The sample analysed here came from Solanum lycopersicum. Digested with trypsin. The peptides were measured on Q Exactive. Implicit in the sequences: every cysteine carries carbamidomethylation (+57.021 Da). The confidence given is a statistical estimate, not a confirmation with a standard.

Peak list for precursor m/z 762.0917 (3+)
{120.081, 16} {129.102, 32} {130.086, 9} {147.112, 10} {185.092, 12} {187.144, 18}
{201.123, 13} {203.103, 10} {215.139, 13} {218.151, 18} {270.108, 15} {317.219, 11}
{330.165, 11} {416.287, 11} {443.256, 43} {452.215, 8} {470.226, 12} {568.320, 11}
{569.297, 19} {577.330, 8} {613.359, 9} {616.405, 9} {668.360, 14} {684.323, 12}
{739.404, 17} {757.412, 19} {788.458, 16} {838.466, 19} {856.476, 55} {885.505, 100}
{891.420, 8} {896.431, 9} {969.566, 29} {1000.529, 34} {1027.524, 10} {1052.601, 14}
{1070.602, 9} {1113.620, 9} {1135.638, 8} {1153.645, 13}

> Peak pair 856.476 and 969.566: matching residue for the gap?
Gap of 113.090 observed, consistent with residue mass 113.084 for leucine or isoleucine (L/I).

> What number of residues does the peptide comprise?
It has 22 residues.

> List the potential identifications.
KLEELGSVLTTLDPGDSIVVAK (prob. 99%)

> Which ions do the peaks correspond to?
129.102 y1-H2O
130.086 y1-NH3
147.112 y1
185.092 int(TT-H2O)
187.144 int(LT-CO)
201.123 y2-NH3
203.103 int(TT)
215.139 int(LT)
218.151 y2
270.108 int(DPG)
317.219 y3
330.165 int(TLD)
416.287 y4
443.256 y9++
470.226 int(PGDSI)
569.297 int(PGDSIV)
577.330 b11-H2O++
613.359 b5
616.405 y6
739.404 b7-H2O
757.412 b7
788.458 y8
838.466 b8-H2O
856.476 b8
885.505 y9
969.566 b9
1000.529 y10
1052.601 b10-H2O
1070.602 b10
1113.620 y11
1153.645 b11-H2O